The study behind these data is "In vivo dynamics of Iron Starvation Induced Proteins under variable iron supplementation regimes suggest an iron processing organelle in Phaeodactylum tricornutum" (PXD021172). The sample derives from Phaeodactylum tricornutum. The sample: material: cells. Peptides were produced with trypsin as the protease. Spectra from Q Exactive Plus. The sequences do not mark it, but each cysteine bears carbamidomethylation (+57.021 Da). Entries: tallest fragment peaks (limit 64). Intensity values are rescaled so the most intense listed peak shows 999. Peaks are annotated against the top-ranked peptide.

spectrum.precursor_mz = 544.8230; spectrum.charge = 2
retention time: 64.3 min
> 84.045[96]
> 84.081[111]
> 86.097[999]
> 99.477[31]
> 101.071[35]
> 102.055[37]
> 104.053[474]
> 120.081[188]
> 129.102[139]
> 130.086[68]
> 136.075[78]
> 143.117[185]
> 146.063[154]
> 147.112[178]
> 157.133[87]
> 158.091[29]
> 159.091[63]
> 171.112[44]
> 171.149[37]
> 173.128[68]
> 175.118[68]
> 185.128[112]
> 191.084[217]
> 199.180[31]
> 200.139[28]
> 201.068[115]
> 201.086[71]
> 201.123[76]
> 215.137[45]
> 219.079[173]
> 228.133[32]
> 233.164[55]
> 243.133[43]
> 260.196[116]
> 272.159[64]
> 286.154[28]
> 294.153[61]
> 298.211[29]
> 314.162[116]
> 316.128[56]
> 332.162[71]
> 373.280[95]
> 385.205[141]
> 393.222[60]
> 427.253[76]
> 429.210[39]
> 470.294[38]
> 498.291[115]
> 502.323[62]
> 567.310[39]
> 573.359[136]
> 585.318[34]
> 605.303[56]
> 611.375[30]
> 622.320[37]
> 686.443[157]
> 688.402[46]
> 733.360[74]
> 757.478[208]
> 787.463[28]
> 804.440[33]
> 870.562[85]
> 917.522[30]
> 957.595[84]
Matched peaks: 84.045 -> Imm-E-H2O, 84.081 -> Imm-K-NH3, 86.097 -> Imm-L/I, 102.055 -> Imm-E, 104.053 -> Imm-M, 129.102 -> y1-H2O, 130.086 -> y1-NH3, 147.112 -> y1, 157.133 -> LA-CO internal, 173.128 -> SL-CO internal, 185.128 -> LA internal, 191.084 -> a2, 201.068 -> b2-H2O, 201.086 -> AE internal, 201.123 -> SL internal, 215.137 -> EI-CO internal, 219.079 -> b2, 243.133 -> EI internal, 260.196 -> y2, 272.159 -> SLA internal, 298.211 -> LAI internal, 332.162 -> b3, 373.280 -> y3, 385.205 -> AIAE internal, 427.253 -> IAEI internal, 470.294 -> y9-H2O²⁺, 502.323 -> y4, 573.359 -> y5, 686.443 -> y6, 757.478 -> y7, 870.562 -> y8, 957.595 -> y9
Best hit: MSLAIAEILK
Posterior probability: 0.99
Competing matches: -
Modifications: none
Monoisotopic mass: 1087.6311 Da
Intensity explained: 70%
Cleavages seen: 9 of 9
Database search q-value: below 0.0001
Protein match: Small ribosomal subunit protein uS8c (rps8, A0T0J2)
Organism: Phaeodactylum tricornutum
Measured neutral mass: 1087.631 Da
Residues the ladder does not order: none